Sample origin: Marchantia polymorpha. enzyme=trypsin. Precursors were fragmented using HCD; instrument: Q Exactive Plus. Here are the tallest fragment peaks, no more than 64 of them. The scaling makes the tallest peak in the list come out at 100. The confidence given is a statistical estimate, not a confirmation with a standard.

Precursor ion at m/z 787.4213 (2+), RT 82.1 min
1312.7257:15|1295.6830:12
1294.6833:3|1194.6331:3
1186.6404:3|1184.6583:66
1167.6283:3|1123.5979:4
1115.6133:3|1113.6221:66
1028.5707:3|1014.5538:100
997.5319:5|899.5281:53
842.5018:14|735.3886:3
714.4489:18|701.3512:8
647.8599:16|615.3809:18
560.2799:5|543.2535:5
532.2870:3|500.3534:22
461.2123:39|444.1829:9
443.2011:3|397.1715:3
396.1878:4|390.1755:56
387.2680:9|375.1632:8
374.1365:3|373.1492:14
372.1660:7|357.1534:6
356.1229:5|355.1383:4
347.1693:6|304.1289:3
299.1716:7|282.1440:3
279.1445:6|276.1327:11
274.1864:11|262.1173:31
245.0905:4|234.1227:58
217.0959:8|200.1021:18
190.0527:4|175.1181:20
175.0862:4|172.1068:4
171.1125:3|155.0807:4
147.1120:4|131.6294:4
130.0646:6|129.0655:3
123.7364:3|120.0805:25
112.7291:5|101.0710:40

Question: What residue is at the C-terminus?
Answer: Arginine [R].

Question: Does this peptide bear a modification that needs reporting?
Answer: Yes. Modification(s): deamidation on N6.

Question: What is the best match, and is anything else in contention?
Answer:
#1 NFQAVN[+0.9840]GQVDLLVR: secure, 99%

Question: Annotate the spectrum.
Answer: immonium Q 101.0710, immonium F 120.0805, AV internal 171.1125, QA-CO internal 172.1068, y1 175.1181, QA internal 200.1021, a2 234.1227, b2-NH3 245.0905, b2 262.1173, y2 274.1864, FQ internal 276.1327, QAV internal 299.1716, FQA internal 347.1693, b3-H2O 372.1660, b3-NH3 373.1492, y3 387.2680, b3 390.1755, b4-H2O 443.2011, b4-NH3 444.1829, b4 461.2123, y4 500.3534, a5 532.2870, b5-NH3 543.2535, b5 560.2799, y5 615.3809, y12-H2O^2 647.8599, y6 714.4489, y7 842.5018, y8 899.5281, y9-NH3 997.5319, y9 1014.5538, y10 1113.6221, y11-NH3 1167.6283, y11 1184.6583, y12-NH3 1295.6830, y12 1312.7257